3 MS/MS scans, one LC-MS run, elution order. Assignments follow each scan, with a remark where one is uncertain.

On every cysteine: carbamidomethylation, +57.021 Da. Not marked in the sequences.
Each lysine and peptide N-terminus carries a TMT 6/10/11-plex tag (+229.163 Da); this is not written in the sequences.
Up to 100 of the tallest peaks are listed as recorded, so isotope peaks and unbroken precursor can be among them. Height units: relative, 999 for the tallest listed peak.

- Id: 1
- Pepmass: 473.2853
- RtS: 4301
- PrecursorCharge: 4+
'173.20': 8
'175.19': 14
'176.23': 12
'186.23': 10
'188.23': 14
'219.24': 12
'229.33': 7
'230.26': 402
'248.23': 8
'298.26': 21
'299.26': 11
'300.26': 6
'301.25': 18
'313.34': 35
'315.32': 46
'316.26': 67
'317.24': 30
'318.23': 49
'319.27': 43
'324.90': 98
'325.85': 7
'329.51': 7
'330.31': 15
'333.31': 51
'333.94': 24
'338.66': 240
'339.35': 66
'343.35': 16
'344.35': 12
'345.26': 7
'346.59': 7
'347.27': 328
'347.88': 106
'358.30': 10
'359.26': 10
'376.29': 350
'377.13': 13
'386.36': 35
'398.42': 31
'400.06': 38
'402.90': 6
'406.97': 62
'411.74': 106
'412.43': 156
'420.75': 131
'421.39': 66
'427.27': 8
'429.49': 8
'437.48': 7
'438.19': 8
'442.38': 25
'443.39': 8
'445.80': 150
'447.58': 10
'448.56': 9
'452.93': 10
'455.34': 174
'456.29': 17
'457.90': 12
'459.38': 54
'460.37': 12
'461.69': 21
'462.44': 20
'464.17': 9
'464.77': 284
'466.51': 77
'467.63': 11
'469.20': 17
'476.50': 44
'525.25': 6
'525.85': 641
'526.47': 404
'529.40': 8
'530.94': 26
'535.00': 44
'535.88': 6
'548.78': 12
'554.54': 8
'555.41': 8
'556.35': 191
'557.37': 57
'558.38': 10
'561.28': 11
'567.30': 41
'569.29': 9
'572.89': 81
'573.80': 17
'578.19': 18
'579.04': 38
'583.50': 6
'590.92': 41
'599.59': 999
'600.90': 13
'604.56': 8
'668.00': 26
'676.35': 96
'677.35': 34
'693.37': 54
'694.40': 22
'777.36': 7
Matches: not identified

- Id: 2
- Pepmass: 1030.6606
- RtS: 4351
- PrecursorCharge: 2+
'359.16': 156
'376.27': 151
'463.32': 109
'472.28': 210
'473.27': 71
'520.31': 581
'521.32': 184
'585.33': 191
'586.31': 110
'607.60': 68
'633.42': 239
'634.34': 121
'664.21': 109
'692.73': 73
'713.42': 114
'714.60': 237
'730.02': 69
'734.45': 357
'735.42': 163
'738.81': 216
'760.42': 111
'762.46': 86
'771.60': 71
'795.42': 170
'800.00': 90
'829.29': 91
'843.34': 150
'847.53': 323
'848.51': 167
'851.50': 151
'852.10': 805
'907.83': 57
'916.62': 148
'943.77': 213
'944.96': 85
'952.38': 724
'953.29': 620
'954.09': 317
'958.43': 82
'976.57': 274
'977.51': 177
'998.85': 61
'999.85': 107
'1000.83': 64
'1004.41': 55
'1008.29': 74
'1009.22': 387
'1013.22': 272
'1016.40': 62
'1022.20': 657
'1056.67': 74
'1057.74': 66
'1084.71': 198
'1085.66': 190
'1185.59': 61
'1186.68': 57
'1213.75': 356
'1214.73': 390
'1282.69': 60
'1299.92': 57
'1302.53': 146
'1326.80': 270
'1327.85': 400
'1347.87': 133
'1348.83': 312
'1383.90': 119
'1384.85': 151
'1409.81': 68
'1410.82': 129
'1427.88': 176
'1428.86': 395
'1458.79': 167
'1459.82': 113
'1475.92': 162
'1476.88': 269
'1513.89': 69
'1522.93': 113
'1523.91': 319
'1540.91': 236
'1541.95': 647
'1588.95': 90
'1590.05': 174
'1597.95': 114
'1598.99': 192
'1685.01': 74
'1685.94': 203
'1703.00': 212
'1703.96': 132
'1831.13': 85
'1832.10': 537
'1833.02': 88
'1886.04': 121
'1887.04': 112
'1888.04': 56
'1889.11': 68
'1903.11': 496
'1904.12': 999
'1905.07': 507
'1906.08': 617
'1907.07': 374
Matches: {"ELIQKE(+14.02)LTIGSK": "75%"}
What each peak is: 359.16 = b1, 376.27 = y1, 463.32 = y2, 472.28 = b2, 473.27 = b2 iso1, 520.31 = y3, 521.32 = y3 iso1, 585.33 = b3, 607.60 = b6²⁺, 633.42 = y4, 634.34 = y4 iso1, 713.42 = b4, 714.60 = b8²⁺, 734.45 = y5, 735.42 = y5 iso1, 847.53 = y6, 848.51 = y6 iso1, 851.50 = y11²⁺, 1213.75 = b6, 1326.80 = b7, 1347.87 = y8, 1409.81 = b8-H2O, 1410.82 = b8-NH3, 1427.88 = b8, 1475.92 = y9, 1522.93 = b9-H2O, 1523.91 = b9-NH3, 1540.91 = b9, 1588.95 = y10, 1597.95 = b10

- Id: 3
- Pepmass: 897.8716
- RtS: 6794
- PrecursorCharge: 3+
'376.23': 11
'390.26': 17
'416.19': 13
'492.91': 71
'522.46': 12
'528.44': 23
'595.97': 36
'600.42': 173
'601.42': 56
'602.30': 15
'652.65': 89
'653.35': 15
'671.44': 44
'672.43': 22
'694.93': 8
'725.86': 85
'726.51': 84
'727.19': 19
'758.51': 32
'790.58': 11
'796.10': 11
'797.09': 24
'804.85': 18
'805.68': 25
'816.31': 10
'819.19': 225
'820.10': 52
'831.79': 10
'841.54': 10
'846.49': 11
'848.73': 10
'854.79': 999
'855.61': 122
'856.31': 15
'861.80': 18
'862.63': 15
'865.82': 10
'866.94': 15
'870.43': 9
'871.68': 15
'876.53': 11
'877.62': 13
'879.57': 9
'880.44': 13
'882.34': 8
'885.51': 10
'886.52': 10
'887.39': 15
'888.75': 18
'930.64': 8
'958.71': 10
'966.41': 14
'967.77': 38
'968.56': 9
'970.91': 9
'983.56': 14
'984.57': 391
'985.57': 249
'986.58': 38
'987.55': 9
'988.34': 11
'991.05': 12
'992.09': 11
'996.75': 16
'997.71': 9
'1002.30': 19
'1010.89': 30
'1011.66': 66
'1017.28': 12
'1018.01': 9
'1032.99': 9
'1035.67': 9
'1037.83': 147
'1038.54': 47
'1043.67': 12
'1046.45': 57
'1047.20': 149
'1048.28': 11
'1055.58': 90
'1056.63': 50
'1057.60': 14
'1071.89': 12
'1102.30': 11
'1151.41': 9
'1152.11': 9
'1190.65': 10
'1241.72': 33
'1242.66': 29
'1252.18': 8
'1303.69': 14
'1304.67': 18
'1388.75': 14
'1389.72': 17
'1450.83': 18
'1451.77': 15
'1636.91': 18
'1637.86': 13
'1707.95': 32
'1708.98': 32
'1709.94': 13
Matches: unassigned

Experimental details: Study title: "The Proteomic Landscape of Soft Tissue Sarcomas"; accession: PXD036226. The sample was prepared from Homo sapiens. Enzyme: trypsin. Setup: Orbitrap Fusion Lumos, CID. Fragments were measured at unit resolution, so match them within 0.5 m/z.